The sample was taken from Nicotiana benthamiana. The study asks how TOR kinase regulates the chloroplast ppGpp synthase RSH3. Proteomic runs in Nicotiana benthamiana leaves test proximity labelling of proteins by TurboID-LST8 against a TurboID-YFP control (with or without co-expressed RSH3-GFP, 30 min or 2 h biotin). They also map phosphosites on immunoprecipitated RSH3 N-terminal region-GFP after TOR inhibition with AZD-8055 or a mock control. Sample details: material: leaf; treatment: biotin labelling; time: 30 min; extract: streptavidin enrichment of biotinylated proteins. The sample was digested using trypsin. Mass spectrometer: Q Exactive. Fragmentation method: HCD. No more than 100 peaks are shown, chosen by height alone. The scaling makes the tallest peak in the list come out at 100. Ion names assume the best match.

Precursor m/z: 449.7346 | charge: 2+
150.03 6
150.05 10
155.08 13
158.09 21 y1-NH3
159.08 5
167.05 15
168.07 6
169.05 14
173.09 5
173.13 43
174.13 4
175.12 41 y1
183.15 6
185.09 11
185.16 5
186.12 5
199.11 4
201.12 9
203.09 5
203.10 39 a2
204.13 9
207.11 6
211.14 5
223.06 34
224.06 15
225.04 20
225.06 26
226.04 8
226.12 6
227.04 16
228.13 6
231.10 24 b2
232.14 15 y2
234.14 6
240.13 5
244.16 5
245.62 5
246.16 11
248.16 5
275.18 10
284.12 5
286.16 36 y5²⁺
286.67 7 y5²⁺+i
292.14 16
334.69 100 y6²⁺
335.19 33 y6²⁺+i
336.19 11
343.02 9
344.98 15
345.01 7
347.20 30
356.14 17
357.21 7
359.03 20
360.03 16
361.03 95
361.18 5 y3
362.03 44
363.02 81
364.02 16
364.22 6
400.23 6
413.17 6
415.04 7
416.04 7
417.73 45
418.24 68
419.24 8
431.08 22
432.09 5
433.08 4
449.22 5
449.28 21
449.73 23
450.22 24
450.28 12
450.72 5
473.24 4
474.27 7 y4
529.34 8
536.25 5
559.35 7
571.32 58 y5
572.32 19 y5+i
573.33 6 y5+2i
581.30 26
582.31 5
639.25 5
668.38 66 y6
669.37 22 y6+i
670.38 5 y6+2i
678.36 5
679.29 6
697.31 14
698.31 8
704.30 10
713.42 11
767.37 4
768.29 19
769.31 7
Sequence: TEPPLEGR
Confidence: high, 99%
Other possibilities: none found
Mods: none
Chemical formula: C38H63N11O14
Calculated monoisotopic mass: 897.4556 Da
Share of listed intensity explained: 30%
Cleavages seen: 6 of 7
Measured neutral mass: 897.455 Da
Stretches of unproven order: T1-E2